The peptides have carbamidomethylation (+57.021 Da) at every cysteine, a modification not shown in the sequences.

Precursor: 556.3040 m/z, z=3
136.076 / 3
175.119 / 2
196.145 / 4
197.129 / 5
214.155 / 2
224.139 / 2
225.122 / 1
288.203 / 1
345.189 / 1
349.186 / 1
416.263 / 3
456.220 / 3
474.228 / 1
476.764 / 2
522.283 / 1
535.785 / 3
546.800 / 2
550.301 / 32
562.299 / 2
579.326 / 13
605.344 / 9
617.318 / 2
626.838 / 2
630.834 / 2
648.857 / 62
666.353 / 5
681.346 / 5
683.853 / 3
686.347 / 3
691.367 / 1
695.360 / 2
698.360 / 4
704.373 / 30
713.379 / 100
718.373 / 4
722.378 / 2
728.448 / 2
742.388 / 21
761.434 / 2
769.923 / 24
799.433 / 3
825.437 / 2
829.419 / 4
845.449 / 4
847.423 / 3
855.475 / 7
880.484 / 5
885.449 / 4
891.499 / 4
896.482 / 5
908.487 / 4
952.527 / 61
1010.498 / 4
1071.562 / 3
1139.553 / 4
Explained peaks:
175.119  y1
288.203  y2
416.263  y3
579.326  y4
742.388  y5
855.475  y6
952.527  y7
476.764  y7++
605.344  y9++
648.857  y10++
713.379  y11++
769.923  y12++
562.299  y4-NH3
704.373  y11-H2O++
224.139  b2-H2O
225.122  b2-NH3
349.186  b6-H2O++
908.487  b8-NH3
535.785  b9-H2O++
617.318  b10-H2O++
681.346  b11-H2O++
214.155  a2
550.301  p-H2O+++
345.189  internal-STR
474.228  internal-ESTR
136.076  Y immonium
Best match: QLESTRPLYYQLR
ID confidence: near certain, 99%
Modifications: none; Precursor error: +3.8 ppm; Cleavages seen: 11 of 12; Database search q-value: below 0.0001; Neutral mass: 1665.890 Da

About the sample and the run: The study covers Homo sapiens and Toxoplasma gondii RH. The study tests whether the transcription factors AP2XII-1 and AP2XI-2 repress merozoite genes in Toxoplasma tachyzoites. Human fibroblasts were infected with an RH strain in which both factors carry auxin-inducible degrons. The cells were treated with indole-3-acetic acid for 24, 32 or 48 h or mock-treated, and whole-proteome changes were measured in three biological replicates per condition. Protease: trypsin. Data acquired on Q Exactive HF.